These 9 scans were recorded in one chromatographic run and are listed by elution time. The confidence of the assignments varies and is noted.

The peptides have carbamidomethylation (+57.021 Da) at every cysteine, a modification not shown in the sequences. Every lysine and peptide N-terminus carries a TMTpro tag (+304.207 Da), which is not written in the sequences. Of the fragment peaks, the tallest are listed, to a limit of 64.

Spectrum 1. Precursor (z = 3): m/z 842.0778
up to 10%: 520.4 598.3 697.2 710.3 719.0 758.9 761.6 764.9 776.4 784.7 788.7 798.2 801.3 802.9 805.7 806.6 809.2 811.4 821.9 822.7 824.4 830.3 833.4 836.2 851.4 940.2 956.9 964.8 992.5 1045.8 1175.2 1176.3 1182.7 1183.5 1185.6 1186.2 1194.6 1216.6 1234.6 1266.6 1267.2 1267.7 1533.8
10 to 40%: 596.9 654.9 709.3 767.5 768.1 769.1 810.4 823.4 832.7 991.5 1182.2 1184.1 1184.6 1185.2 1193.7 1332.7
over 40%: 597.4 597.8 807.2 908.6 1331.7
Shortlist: {"ECDNPAPQN(deam)GGASCPGRK": "good, 95%"}
Matched intensity: 49%
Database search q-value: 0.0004
Annotation: y9(2+) at 597.4; y10(2+) at 654.9; b3 at 709.3; b3 isotope at 710.3; y11(2+) at 719.0; y4 at 761.6; y12(2+) at 767.5; b4 at 823.4; b4 isotope at 824.4; y15(2+) at 908.6; b6 at 991.5; b6 isotope at 992.5; y9 at 1193.7; y9 isotope at 1194.6; b8 at 1216.6; b9 at 1331.7; b9 isotope at 1332.7; y12 at 1533.8

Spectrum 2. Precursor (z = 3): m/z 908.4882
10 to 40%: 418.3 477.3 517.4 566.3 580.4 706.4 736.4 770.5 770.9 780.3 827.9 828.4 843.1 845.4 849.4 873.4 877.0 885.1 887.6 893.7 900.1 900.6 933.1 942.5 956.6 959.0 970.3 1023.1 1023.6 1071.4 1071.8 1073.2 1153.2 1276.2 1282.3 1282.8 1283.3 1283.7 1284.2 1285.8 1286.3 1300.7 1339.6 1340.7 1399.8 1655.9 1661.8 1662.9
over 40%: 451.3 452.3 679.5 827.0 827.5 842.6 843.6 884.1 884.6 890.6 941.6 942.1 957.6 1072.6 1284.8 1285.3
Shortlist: {"DTEEAKEQIN(deam)NYVEK": "tentative, 50%", "DTEEAKEQINN(deam)YVEK": "tentative, 45%"}
Positional isomers that this scan does not fully resolve.
Taxon: Macaca mulatta
Annotation (first sequence): y1 at 451.3; y2 at 580.4; y3 at 679.5; b7(2+) at 706.4; b8(2+) at 770.5; b9(2+) at 827.0; y4 at 842.6; b10(2+) at 884.6; b11(2+) at 941.6; y5 at 956.6; b12(2+) at 1023.1; b13(2+) at 1072.6; b6 at 1282.8

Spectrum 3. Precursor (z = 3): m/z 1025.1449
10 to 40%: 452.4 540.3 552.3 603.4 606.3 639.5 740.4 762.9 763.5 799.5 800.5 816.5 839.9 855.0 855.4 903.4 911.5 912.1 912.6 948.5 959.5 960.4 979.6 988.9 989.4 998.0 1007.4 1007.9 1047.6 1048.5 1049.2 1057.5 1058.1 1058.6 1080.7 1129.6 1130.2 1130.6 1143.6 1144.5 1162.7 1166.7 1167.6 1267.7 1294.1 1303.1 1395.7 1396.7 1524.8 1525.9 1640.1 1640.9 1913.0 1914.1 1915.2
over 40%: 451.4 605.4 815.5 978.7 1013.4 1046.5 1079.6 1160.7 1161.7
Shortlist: {"GNEPIYTSTQEDCINSCCSTK with an M+1 precursor": "good, 90%", "GNEPIYTSTQEDCIN(deam)SCCSTK": "speculative, 10%"}
Deamidation and a 13C precursor both add about 1 Da.
Matched intensity: 67%
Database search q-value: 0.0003
Taxon: Macaca mulatta
Annotation (first sequence): y1 at 451.4; y1 isotope at 452.4; b7(2+) at 540.3; y2 at 552.3; b3 at 605.4; b3 isotope at 606.3; y3 at 639.5; b11(2+) at 762.9; y4 at 799.5; y4 isotope at 800.5; b5 at 815.5; b5 isotope at 816.5; y12(2+) at 903.4; y5 at 959.5; y5 isotope at 960.4; b6 at 978.7; b6 isotope at 979.6; y6 at 1046.5; y6 isotope at 1047.6; b16(2+) at 1057.5; b7 at 1079.6; b7 isotope at 1080.7; y16(2+) at 1129.6; y7-17 at 1143.6; y7-17 isotope at 1144.5; y7 at 1160.7; y7 isotope at 1161.7; b8 at 1166.7; b8 isotope at 1167.6; b9 at 1267.7; b10 at 1395.7; b10 isotope at 1396.7; b11 at 1524.8; b11 isotope at 1525.9; b14 at 1913.0

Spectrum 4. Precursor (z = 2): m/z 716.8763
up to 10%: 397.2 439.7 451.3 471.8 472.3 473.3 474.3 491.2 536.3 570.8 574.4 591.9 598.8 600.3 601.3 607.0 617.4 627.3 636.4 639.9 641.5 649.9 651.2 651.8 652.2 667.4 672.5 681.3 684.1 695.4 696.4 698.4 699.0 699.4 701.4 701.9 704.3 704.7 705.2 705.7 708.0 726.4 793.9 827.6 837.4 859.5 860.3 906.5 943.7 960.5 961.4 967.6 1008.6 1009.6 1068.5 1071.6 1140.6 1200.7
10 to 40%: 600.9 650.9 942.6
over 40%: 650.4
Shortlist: {"PATGPTIEEVD": "good, 90%"}
Matched intensity: 18%
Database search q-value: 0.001
Annotation: b2 at 473.3; b2 isotope at 474.3; y4 at 491.2; b3 at 574.4; p-18(2+) at 708.0; y8 at 859.5; y8 isotope at 860.3; b7 at 942.6; b7 isotope at 943.7; y9 at 960.5; y9 isotope at 961.4; b8 at 1071.6; b9 at 1200.7

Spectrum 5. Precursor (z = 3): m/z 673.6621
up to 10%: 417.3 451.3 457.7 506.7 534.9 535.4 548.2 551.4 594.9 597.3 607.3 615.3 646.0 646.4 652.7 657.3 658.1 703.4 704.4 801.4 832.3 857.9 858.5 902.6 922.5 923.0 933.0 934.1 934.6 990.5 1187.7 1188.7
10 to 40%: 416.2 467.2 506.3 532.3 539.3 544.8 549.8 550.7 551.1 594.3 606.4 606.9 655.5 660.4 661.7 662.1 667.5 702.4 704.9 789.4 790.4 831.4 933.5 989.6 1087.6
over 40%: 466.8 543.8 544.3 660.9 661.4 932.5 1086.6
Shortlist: {"SM(ox)YETPSLEQDLER with an M+1 precursor": "firm, 99%"}
Matched intensity: 54%
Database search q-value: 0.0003
Annotation: b4(2+) at 416.2; b5(2+) at 466.8; y4 at 532.3; y9-18(2+) at 534.9; b2 at 539.3; y9(2+) at 543.8; b7-18(2+) at 549.8; y10(2+) at 594.3; b8-18(2+) at 606.4; b8(2+) at 615.3; y5 at 660.4; p-18(3+) at 667.5; b3 at 702.4; b3 isotope at 703.4; y6 at 789.4; y6 isotope at 790.4; b11(2+) at 801.4; b4 at 831.4; b4 isotope at 832.3; b12(2+) at 857.9; y7 at 902.6; b13(2+) at 922.5; b5 at 932.5; y8 at 989.6; y8 isotope at 990.5; y9 at 1086.6; y9 isotope at 1087.6; y10 at 1187.7; y10 isotope at 1188.7

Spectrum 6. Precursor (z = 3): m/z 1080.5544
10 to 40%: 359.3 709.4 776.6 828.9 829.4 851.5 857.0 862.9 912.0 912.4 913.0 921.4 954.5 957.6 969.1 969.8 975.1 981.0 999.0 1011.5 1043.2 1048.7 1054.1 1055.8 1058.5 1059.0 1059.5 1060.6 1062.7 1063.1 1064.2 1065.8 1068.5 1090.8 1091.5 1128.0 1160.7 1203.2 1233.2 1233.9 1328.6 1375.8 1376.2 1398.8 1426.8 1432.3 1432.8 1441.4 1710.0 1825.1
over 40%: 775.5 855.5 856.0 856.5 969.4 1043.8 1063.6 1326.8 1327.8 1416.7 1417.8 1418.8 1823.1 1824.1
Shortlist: {"LEDLPPEDLPSQALPVEGLSEQSMPSR with an M+1 precursor": "fair, 80%", "LEDLPPEDLPSQ(deam)ALPVEGLSEQSMPSR": "speculative, 5%"}
Deamidation and a 13C precursor both add about 1 Da.
Annotation (first sequence): y3 at 359.3; b4 at 775.5; b4 isotope at 776.6; b13(2+) at 855.5; b14(2+) at 912.4; y8 at 921.4; b6 at 969.4; b17-18(2+) at 1065.8; y10 at 1091.5; b20(2+) at 1203.2; b9 at 1326.8; b9 isotope at 1327.8; y13 at 1416.7; y13 isotope at 1417.8; b13 at 1710.0; b14 at 1823.1; b14 isotope at 1824.1

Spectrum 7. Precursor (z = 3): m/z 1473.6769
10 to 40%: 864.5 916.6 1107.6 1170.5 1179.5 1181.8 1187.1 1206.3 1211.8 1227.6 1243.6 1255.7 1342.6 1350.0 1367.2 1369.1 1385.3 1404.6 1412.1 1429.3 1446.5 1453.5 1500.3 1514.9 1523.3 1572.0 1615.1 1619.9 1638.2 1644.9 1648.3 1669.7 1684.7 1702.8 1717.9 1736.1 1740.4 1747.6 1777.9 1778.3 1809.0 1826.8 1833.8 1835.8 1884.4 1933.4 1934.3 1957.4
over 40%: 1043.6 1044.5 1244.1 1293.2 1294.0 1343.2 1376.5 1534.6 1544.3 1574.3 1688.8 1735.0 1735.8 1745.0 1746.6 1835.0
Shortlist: {"EGIYFEPDCSSEDMDHGVLVVGYGFESTEPDNSK with an M+1 precursor": "good, 90%"}
Matched intensity: 32%
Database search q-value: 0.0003
Taxon: Macaca mulatta
Annotation: y5 at 864.5; b6 at 1043.6; b6 isotope at 1044.5; y19(2+) at 1170.5; y8 at 1181.8; b18(2+) at 1187.1; y20(2+) or a8 at 1227.6; b19(2+) at 1243.6; b8 at 1255.7; y21(2+) or b20(2+) at 1293.2; b21(2+) at 1342.6; y11 at 1514.9; y13-17 at 1717.9; y13 at 1735.0; y13 isotope at 1735.8; b29(2+) at 1777.9; y30(2+) or b30(2+) at 1826.8; y14 or b13 at 1833.8

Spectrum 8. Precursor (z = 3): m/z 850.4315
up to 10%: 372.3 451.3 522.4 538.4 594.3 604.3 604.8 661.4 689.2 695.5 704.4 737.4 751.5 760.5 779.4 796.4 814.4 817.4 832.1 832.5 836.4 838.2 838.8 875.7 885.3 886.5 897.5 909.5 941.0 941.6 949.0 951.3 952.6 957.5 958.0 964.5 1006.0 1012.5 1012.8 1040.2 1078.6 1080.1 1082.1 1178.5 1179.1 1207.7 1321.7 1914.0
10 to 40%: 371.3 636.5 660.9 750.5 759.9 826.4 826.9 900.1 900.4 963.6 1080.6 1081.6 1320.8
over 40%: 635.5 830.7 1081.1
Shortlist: {"SESELIDELSEDFDPSK with an M+1 precursor": "firm, 99%"}
Matched intensity: 41%
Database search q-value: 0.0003
Annotation: y1 at 451.3; y2 at 538.4; b8(2+) at 604.3; y3 at 635.5; y3 isotope at 636.5; b9(2+) at 660.9; b10-18(2+) at 695.5; b10(2+) at 704.4; b4 at 737.4; y4 at 750.5; y4 isotope at 751.5; b11-18(2+) at 759.9; b12-18(2+) at 817.4; b12(2+) at 826.4; b5-18 at 832.5; y5 at 897.5; b13(2+) at 900.1; b14(2+) at 957.5; b6 at 963.6; b6 isotope at 964.5; y6 at 1012.5; b7 at 1078.6; b8 at 1207.7; b9 at 1320.8; b9 isotope at 1321.7; b14 at 1914.0

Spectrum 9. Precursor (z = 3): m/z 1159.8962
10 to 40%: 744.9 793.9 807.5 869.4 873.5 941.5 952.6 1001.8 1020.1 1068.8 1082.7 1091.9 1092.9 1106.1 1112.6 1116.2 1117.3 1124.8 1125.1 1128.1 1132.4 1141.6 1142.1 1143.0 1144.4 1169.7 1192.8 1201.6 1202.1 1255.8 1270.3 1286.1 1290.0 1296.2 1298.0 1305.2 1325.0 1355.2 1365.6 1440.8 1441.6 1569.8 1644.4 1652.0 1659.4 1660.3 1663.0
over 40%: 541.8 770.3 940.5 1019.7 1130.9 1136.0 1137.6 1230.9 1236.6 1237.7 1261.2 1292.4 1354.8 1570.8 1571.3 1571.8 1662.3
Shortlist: {"TEKN(deam)GEYSINYEGENTVAVSETDYR": "fair, 80%", "TEKNGEYSIN(deam)YEGENTVAVSETDYR": "speculative, 10%"}
Positional isomers that this scan does not fully resolve.
Taxon: Macaca mulatta
Annotation (first sequence): b4(2+) at 541.8; y6 at 770.3; y7 at 869.4; b10(2+) at 873.5; y8 at 940.5; y8 isotope at 941.5; b12(2+) at 1019.7; b4 at 1082.7; b14(2+) at 1112.6; b15(2+) at 1169.7; b18-18(2+) at 1296.2; b18(2+) at 1305.2; b19(2+) at 1354.8; y13 at 1440.8; y14 at 1569.8; b23(2+) at 1570.8

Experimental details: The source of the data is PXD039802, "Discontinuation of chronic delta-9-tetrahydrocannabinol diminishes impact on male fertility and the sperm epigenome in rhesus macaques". The sample comes from Macaca mulatta. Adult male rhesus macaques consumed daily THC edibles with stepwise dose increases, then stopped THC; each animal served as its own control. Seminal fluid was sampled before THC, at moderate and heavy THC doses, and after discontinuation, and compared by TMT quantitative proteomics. Experimental condition: run type: fraction series; material: seminal fluid; mixed conditions: pre-THC, moderate THC, heavy THC and post-discontinuation samples plus pooled reference. The proteins underwent trypsin digestion. The instrument used was Orbitrap Fusion. Expect fragment mass errors of up to 0.5 m/z.